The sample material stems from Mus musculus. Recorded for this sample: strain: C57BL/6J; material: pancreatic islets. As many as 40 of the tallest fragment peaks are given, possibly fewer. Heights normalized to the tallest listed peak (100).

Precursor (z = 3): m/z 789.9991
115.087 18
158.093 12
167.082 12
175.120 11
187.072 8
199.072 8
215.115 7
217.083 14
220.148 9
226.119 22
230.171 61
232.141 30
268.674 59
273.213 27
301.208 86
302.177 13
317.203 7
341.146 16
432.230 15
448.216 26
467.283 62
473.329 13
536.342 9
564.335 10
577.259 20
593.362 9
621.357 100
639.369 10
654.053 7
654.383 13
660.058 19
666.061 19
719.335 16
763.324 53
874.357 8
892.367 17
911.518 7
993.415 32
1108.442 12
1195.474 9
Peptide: [+229.1629]-APS[+79.9663]PGPQDNSDTEGEESEGR [99%]
Modified residues: a TMT 6/10/11-plex tag on the N-terminus and phosphorylation on S3; Chemical formula: C88[13C]4H144N26[15N]O44P; Calculated mass: 2366.9703 Da; Share of listed intensity explained: 74%; Measured neutral mass: 2366.975 Da; Order not fixed by the main ion series: P2-G5, P6-N9, G14-E15, S17-E18
Marked peaks: y1-NH3 = 158.093, y1 = 175.120, int(EG) = 187.072, int(DT-H2O) = 199.072, y2-NH3 = 215.115, int(DT) = 217.083, int(PQ) = 226.119, cleaved tag = 230.171, y2 = 232.141, a1 = 273.213, b1 = 301.208, int(PQD) = 341.146, y4 = 448.216, b3-H3PO4 = 467.283, b4-H3PO4 = 564.335, y5 = 577.259, b5-H3PO4 = 621.357, b5 = 719.335, y7 = 763.324, y8-H2O = 874.357, y8 = 892.367, y9 = 993.415, y10 = 1108.442, y11 = 1195.474